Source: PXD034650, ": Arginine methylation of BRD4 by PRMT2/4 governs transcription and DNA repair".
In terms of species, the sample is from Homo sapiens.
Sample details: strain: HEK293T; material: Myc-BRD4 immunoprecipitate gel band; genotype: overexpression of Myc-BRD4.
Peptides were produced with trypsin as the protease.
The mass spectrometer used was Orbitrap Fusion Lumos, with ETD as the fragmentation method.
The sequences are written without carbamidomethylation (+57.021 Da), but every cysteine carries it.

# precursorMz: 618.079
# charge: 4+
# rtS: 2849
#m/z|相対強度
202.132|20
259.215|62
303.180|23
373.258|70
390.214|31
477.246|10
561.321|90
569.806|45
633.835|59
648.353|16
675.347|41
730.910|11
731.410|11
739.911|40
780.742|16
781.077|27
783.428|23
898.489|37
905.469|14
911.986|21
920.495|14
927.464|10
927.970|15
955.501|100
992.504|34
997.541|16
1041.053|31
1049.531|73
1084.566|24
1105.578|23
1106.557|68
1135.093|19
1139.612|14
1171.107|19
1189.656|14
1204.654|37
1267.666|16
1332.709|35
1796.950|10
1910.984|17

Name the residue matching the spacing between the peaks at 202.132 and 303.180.
They sit 101.048 apart, and that matches threonine (T) (residue mass 101.048).

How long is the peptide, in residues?
It contains 23 residues.

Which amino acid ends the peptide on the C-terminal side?
K (lysine).

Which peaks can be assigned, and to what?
[(202.132, "z2 +AK"), (303.180, "z3 +T"), (390.214, "z4 +S"), (477.246, "z5 +S"), (675.347, "z7 +TP"), (569.806, "z11^2+"), (633.835, "z12^2+ +Q"), (739.911, "z14^2+ +LV"), (783.428, "z15^2+ +S"), (911.986, "z17^2+ +WA"), (955.501, "z18^2+ +S"), (1049.531, "z20^2+ +MG"), (1106.557, "z21^2+ +N"), (259.215, "c2 +IK"), (373.258, "c3 +N"), (561.321, "c5 +MG"), (648.353, "c6 +S"), (905.469, "c8 +WA"), (992.504, "c9 +S"), (1105.578, "c10 +L"), (1204.654, "c11 +V"), (1332.709, "c12 +Q"), (730.910, "c13^2+ +K"), (898.489, "c16^2+ +HPT"), (997.541, "c18^2+ +TP"), (1041.053, "c19^2+ +S"), (1084.566, "c20^2+ +S"), (1135.093, "c21^2+ +T"), (780.742, "c22^3+ +A"), (1139.612, "z11+1"), (1267.666, "z12+1"), (731.410, "c13^2+ M+1"), (781.077, "c22^3+ M+1")]

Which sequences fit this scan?
IKNMGSWASLVQKHPTTPSSTAK (99%)

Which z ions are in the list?
z2, z3, z4, z5, z7, z11, z12, z14, z15, z17, z18, z20 and z21.

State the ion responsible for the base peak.
The signal at m/z 955.501 corresponds to z18^2+, namely the last 18 residues (SWASLVQKHPTTPSSTAK), charge 2+.

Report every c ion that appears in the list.
c2, c3, c5, c6, c8, c9, c10, c11, c12, c13, c16, c18, c19, c20, c21 and c22.

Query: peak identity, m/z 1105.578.
Peak at m/z 1105.578, assigned c10: the first 10 residues (IKNMGSWASL), charge 1+.